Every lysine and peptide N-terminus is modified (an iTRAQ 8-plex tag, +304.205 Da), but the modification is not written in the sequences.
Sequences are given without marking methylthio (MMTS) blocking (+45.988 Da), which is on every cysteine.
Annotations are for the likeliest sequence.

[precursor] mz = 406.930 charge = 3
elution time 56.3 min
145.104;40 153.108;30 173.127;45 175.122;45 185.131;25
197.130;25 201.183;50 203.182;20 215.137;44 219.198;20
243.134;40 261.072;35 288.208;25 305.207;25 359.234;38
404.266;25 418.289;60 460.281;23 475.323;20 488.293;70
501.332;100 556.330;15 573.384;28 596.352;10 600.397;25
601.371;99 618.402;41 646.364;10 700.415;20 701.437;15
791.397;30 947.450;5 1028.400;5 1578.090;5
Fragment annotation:
175.122: y1
288.208: y2
359.234: y3
418.289: b1
501.332: b2-H2O
600.397: b3-H2O
601.371: y5
618.402: b3
Candidate peptides:
1. ITVLEALR [fairly confident, 95%]
Mods: only the fixed ones
Molecular formula: C48[13C]7H99N14[15N]O15
Calculated monoisotopic mass: 1217.7650 Da
Intensity explained: 39%
Backbone bonds with an ion: 5 of 7
Neutral mass: 1217.768 Da

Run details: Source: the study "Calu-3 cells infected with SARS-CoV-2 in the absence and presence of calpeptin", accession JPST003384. Source species: Homo sapiens. Experimental condition: strain: Calu-3; material: cells. Digest: trypsin. The instrument used was TripleTOF 5600.